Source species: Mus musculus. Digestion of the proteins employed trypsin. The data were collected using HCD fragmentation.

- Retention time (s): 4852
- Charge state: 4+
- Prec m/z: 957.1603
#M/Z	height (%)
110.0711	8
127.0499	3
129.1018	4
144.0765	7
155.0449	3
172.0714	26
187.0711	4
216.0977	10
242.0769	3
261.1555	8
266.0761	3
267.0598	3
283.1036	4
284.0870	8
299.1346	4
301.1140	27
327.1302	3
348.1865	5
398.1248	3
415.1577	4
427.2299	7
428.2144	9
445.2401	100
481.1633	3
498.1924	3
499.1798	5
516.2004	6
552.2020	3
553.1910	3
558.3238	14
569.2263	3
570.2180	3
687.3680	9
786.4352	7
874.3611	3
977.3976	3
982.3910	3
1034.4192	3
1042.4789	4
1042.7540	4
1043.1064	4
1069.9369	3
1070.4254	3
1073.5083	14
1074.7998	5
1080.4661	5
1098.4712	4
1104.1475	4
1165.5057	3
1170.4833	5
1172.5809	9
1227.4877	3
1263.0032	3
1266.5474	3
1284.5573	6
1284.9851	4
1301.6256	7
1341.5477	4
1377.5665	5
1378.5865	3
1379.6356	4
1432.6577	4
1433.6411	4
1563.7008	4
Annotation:
y2 +NK: 261.1555
y3 +S: 348.1865
y4 +P: 445.2401
y5 +I: 558.3238
y6 +E: 687.3680
y7 +V: 786.4352
y10 +DGD: 1073.5083
y11 +V: 1172.5809
y12 +E: 1301.6256
y13 +M: 1432.6577
y14 +M: 1563.7008
y30³⁺: 1080.4661
y31³⁺ +A: 1104.1475
b2 +NG: 172.0714
b3 +E: 301.1140
b4 +N: 415.1577
b5 +T: 516.2004
b24²⁺: 1263.0032
y1-H2O: 129.1018
y4-H2O: 427.2299
y4-NH3: 428.2144
b2-NH3: 155.0449
b3-H2O: 283.1036
b3-NH3: 284.0870
b5-H2O: 498.1924
b5-NH3: 499.1798
b6-H2O: 569.2263
b6-NH3: 570.2180
a2: 144.0765
GE internal: 187.0711
NT internal: 216.0977
PSN internal: 299.1346
immonium H: 110.0711
Top hit: NGENTANGEEN(deam)GAHTIANNHTDMMEVDGDVEIPSNK (0.25); or NGENTANGEENGAHTIANN(deam)HTDMMEVDGDVEIPSNK (0.20); or NGENTANGEENGAHTIAN(deam)NHTDMMEVDGDVEIPSNK (0.20); or NGENTAN(deam)GEENGAHTIANNHTDMMEVDGDVEIPSNK (0.20)
Species: Mus musculus
Precursor neutral mass: 3824.612 Da